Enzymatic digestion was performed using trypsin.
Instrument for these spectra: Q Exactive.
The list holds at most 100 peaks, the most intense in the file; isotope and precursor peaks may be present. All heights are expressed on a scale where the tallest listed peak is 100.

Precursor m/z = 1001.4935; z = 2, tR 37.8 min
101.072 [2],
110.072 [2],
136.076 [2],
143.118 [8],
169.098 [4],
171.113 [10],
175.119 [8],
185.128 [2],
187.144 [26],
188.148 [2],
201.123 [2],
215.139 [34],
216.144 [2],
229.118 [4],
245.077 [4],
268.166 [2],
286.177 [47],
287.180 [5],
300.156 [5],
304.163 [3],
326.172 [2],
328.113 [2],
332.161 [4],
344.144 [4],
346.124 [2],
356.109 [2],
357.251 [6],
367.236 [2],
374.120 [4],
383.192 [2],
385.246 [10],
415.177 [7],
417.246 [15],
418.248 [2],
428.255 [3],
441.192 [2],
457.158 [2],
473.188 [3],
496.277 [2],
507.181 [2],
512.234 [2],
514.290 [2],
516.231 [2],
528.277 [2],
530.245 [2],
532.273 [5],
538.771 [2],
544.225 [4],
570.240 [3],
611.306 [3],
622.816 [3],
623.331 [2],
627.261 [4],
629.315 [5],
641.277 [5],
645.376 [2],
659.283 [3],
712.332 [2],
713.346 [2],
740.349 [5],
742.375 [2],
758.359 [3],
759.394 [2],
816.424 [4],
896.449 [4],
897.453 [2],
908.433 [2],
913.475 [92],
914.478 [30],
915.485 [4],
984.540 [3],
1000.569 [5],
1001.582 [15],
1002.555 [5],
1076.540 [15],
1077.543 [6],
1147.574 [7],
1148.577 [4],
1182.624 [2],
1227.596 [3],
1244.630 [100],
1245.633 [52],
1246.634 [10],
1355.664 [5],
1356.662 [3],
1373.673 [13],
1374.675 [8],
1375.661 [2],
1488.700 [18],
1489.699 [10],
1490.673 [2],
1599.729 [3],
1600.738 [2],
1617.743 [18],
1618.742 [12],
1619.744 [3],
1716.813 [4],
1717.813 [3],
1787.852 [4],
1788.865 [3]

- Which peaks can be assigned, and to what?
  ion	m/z
y11	1244.63
y8	913.48
y11 M+1	1245.63
b3	286.18
b2	215.14
y8 M+1	914.48
a2	187.14
y14	1617.74
y13	1488.70
y9	1076.54
y3	417.25
y12	1373.67
y14 M+1	1618.74
y13 M+1	1489.70
internal-AV	171.11
y11 M+2	1246.63
b4	385.25
y12 M+1	1374.68
y1	175.12
internal-AV-CO	143.12
y10	1147.57
a4	357.25
y9 M+1	1077.54
b3 M+1	287.18
internal-AVE	300.16
y12-H2O	1355.66
y4	532.27
b6	629.32
b7-H2O	740.35
y8-NH3	896.45
internal-EDE	374.12
internal-VED	344.14
internal-ED	245.08
internal-PA	169.10
y15	1716.81
y10 M+1	1148.58
y8 M+2	915.49
internal-PAY	332.16
y7	816.42
y16	1787.85
internal-VE	229.12
y11-NH3	1227.60
y14 M+2	1619.74
y2	304.16
y12-H2O M+1	1356.66
y14-H2O	1599.73
internal-VEDE	473.19
y11++	622.82
y15 M+1	1717.81
b6-H2O	611.31
b7	758.36
y16 M+1	1788.87
internal-EDE-H2O	356.11
y14-H2O M+1	1600.74
b2 M+1	216.14
b5-H2O	496.28
immonium Y	136.08
b3-H2O	268.17
b4-H2O	367.24
b5	514.29
y6	759.39
y6-NH3	742.38
a2 M+1	188.15
internal-IA	185.13
internal-VE-CO	201.12
b9-H2O	908.43
y9++	538.77
y3 M+1	418.25
y8-NH3 M+1	897.45

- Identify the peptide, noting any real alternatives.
  TIAVEDEPAYPGNLDLER
ID confidence: very strong, 99%